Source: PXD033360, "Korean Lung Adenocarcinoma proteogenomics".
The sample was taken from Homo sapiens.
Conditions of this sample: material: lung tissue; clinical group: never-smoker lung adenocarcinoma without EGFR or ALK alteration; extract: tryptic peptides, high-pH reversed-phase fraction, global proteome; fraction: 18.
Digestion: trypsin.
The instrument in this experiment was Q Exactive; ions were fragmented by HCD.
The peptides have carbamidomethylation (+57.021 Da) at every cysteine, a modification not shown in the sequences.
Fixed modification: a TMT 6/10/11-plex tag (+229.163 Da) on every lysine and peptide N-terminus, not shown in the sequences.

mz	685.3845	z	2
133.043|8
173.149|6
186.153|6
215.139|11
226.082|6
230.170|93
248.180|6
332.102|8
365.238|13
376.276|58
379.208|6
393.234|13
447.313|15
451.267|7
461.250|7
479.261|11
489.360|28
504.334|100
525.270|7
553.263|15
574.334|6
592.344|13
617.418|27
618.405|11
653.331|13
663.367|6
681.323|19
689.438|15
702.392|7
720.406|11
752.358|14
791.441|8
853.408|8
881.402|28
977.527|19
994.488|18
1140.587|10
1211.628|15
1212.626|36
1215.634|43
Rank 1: YCQAELK, high, 90%
Elemental formula: C55[13C]8H102N12[15N]2O17S
Mass error: +4.9 ppm
Intensity explained: 51%
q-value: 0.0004
Precursor neutral mass: 1368.754 Da
Order taken from the database: none
Interpreted peaks:
133.043|8 = imm(C(cam))
173.149|6 = ?
186.153|6 = ?
215.139|11 = ?
226.082|6 = ?
230.170|93 = intact tag
248.180|6 = ?
332.102|8 = ?
365.238|13 = a1
376.276|58 = y1
379.208|6 = ?
393.234|13 = b1
447.313|15 = ?
451.267|7 = ?
461.250|7 = ?
479.261|11 = ?
489.360|28 = y2
504.334|100 = ?
525.270|7 = a2
553.263|15 = b2
574.334|6 = ?
592.344|13 = ?
617.418|27 = ?
618.405|11 = y3
653.331|13 = a3
663.367|6 = ?
681.323|19 = b3
689.438|15 = y4
702.392|7 = ?
720.406|11 = ?
752.358|14 = b4
791.441|8 = ?
853.408|8 = a5
881.402|28 = b5
977.527|19 = y6
994.488|18 = b6
1140.587|10 = ?
1211.628|15 = ?
1212.626|36 = ?
1215.634|43 = ?